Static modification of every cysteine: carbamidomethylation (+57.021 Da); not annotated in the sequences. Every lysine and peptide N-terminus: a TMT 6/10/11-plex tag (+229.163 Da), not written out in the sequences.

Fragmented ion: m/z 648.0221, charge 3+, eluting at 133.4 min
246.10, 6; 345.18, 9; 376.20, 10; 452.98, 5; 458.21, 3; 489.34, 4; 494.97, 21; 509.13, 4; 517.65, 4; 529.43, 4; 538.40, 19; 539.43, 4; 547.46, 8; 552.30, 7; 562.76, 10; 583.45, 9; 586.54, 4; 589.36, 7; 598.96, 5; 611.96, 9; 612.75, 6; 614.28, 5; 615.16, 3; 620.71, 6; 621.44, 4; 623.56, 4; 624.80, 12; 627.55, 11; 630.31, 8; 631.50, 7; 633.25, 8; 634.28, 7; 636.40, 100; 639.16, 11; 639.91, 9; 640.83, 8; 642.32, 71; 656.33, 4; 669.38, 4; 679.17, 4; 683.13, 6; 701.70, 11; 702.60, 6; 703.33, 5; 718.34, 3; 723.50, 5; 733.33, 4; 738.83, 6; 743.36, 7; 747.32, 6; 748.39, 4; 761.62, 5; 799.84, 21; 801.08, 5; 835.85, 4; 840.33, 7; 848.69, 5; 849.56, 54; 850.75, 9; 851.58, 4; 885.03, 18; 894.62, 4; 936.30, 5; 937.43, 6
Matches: {"AFVTVGTTSFDELVAR": "99%"}
Mods: only the fixed ones | Elemental formula: C85[13C]4H141N20[15N]O27 | Precursor error: +1.8 ppm | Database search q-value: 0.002 | Source protein: UDP-N-acetylglucosamine transferase subunit ALG13 (Alg13, Q9D8C3) | Residues: 4-19 | Organism: Mus musculus | Observed mass: 1941.044 Da | Residues the ladder does not order: A1-S9, F10-L13, A15-R16
Peak labels:
246.10, 6 y2; 345.18, 9 y3; 376.20, 10 unassigned; 452.98, 5 unassigned; 458.21, 3 unassigned; 489.34, 4 unassigned; 494.97, 21 b8-H2O(2+); 509.13, 4 unassigned; 517.65, 4 unassigned; 529.43, 4 b3-H2O; 538.40, 19 b9-H2O(2+); 539.43, 4 unassigned; 547.46, 8 unassigned; 552.30, 7 unassigned; 562.76, 10 unassigned; 583.45, 9 unassigned; 586.54, 4 unassigned; 589.36, 7 unassigned; 598.96, 5 unassigned; 611.96, 9 b10-H2O(2+); 612.75, 6 unassigned; 614.28, 5 unassigned; 615.16, 3 unassigned; 620.71, 6 unassigned; 621.44, 4 unassigned; 623.56, 4 unassigned; 624.80, 12 unassigned; 627.55, 11 unassigned; 630.31, 8 unassigned; 631.50, 7 unassigned; 633.25, 8 unassigned; 634.28, 7 unassigned; 636.40, 100 unassigned; 639.16, 11 y12-H2O(2+); 639.91, 9 unassigned; 640.83, 8 unassigned; 642.32, 71 precursor-H2O(3+); 656.33, 4 unassigned; 669.38, 4 unassigned; 679.17, 4 unassigned; 683.13, 6 unassigned; 701.70, 11 unassigned; 702.60, 6 unassigned; 703.33, 5 unassigned; 718.34, 3 unassigned; 723.50, 5 unassigned; 733.33, 4 unassigned; 738.83, 6 unassigned; 743.36, 7 unassigned; 747.32, 6 unassigned; 748.39, 4 unassigned; 761.62, 5 unassigned; 799.84, 21 b13(2+); 801.08, 5 unassigned; 835.85, 4 unassigned; 840.33, 7 unassigned; 848.69, 5 unassigned; 849.56, 54 y7; 850.75, 9 y7 M+1; 851.58, 4 unassigned; 885.03, 18 unassigned; 894.62, 4 unassigned; 936.30, 5 unassigned; 937.43, 6 unassigned

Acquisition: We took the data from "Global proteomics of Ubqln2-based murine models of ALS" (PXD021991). Species listed for the study: Homo sapiens and Mus musculus. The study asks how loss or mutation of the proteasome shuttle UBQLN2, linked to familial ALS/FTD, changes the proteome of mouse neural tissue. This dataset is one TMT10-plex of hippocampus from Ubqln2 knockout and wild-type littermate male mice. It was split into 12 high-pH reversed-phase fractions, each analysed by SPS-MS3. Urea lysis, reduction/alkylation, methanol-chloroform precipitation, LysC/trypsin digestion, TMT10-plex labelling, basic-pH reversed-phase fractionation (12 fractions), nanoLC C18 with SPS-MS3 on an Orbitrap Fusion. Sample details: material: hippocampus; tmt channels: Ubqln2 knockout and wild type littermates mixed; method: TMT10-plex SPS-MS3, Orbitrap Fusion; fraction: 1. The proteins had been digested by trypsin. Ions fragmented via CID. Expect fragment mass errors of up to 0.5 m/z.